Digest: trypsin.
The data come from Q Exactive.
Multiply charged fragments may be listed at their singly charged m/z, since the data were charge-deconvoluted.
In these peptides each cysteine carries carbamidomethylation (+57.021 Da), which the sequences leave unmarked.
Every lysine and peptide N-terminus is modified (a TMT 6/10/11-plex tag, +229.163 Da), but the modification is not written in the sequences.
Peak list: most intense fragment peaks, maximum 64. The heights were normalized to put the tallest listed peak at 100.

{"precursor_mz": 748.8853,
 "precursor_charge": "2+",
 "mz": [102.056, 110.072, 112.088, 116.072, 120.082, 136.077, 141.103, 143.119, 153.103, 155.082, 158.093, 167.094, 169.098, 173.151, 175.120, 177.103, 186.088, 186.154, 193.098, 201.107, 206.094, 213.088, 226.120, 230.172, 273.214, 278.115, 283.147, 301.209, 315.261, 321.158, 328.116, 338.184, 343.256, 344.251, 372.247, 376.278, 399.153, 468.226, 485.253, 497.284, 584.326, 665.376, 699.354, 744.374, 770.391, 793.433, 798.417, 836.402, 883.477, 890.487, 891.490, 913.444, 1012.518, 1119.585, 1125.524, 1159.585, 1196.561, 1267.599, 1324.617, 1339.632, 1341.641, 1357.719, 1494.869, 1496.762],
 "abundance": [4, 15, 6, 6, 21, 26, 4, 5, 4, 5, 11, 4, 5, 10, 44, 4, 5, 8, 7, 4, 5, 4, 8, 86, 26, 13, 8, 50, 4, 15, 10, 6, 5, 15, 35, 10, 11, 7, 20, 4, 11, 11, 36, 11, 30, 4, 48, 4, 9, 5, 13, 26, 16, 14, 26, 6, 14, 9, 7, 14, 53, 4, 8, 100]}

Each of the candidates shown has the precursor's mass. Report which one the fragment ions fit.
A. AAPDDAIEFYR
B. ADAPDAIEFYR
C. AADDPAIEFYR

A, i.e. AAPDDAIEFYR.

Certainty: 0.99
Matched peaks: 1496.762 p, 230.172 tag ion, 301.209 b(1), 798.417 y(6), 175.120 y(1), 699.354 b(5), 372.247 b(2), 770.391 b(6), 273.214 a(1), 1125.524 y(9), 913.444 y(7), 136.077 immonium Y, 120.082 immonium F, 485.253 y(3), 1012.518 b(8), 321.158 y(2)-NH3, 344.251 a(2), 1196.561 y(10), 584.326 b(4), 399.153 int(APDD), 158.093 y(1)-NH3, 328.116 int(PDD), 883.477 b(7), 468.226 y(3)-NH3, 112.088 immonium R-NH3, 338.184 y(2), 1159.585 b(9), 169.098 int(AP), 141.103 int(AP-CO), 213.088 int(PD), 102.056 immonium E